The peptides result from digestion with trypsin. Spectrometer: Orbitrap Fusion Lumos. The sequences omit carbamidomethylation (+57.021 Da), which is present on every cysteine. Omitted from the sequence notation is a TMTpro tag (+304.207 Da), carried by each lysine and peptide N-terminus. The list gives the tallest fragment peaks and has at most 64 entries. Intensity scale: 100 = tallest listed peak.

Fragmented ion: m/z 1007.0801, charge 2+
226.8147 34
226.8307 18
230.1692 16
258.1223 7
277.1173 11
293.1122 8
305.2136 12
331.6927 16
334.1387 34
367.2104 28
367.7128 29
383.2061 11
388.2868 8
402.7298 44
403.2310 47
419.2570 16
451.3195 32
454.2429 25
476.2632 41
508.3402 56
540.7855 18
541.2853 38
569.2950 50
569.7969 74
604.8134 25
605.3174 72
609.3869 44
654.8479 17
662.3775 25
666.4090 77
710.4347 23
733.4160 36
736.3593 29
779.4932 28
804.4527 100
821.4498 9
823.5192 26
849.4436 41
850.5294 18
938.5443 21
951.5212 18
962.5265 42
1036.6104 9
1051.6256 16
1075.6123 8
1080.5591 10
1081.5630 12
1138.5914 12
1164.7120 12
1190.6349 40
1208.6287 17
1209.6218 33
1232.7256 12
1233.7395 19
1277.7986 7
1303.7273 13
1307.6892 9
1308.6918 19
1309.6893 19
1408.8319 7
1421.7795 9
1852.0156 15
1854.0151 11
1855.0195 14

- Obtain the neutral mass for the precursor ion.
  2012.146 Da, i.e. (m/z − 1.00728) × 2.

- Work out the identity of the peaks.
  tag ion	305.21
b1+	419.26
y1+	451.32
y2+	508.34
b3+	605.32
y3+	609.39
y4+	710.43
b4+	736.36
a5+	821.45
y5+	823.52
b5+	849.44
y6+	938.54
b6+	962.53
y7+	1051.63
b7+	1075.61
y8+	1164.71
b8+	1190.63
y9+	1277.80
b9+	1303.73
y10+	1408.83

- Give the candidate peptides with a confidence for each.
  NADMLLLDLTTGK
Chance of being right: 99%
Looks chimeric with: TQGAAAFEGAVIAYEPVWAIGTGK (3+, m/z 1005.89): b4+ 662.38, y4+ 666.41, b5+ 733.42, y5+ 779.49, b6+ 804.45, y6+ 850.53, b7+ 951.52, y7+ 1036.61, b8+ 1080.56, y9+ 1232.73, b11+ 1307.69